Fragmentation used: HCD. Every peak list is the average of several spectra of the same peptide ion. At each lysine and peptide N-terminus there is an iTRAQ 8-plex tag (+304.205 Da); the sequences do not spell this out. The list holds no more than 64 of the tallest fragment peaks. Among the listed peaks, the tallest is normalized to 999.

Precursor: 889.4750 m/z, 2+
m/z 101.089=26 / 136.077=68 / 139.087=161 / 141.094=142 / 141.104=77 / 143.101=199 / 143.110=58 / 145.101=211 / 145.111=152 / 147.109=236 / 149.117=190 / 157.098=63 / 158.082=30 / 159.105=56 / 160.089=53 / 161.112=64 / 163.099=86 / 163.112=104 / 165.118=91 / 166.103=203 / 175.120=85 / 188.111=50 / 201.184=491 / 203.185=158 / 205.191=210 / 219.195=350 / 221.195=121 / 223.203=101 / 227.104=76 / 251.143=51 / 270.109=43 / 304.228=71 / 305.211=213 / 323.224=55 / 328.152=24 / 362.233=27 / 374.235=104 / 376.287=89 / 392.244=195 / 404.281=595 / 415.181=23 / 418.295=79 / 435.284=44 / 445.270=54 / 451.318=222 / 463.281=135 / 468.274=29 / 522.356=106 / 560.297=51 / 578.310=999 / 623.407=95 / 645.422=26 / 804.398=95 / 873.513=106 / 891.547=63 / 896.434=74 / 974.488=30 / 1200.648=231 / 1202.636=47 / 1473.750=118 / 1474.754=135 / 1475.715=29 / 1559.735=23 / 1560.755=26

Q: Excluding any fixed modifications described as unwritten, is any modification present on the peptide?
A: The answer is no.

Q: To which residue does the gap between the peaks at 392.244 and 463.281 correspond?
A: The match is alanine (A): gap 71.037, residue mass 71.037.

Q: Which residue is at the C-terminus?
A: That is lysine (K).

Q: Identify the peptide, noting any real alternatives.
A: SADPETSYTAK (prob. 0.99)

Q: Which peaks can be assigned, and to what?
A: 578.31 = b3, 1200.65 = y8, 451.32 = y1, 305.21 = intact tag, 392.24 = b1, 463.28 = b2, 522.36 = y2, 873.51 = y5, 623.41 = y3, 804.40 = b5, 136.08 = Imm-Y, 445.27 = b2-H2O, 560.30 = b3-H2O, 435.28 = a2, 974.49 = b7-H2O, 328.15 = int(PET), 415.18 = int(PETS)

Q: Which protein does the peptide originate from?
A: Histidine biosynthesis bifunctional protein HisIE (hisI, P06989), residues 127 to 137.

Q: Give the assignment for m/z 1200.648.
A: m/z 1200.648: y8, the last 8 residues (PETSYTAK), charge 1+.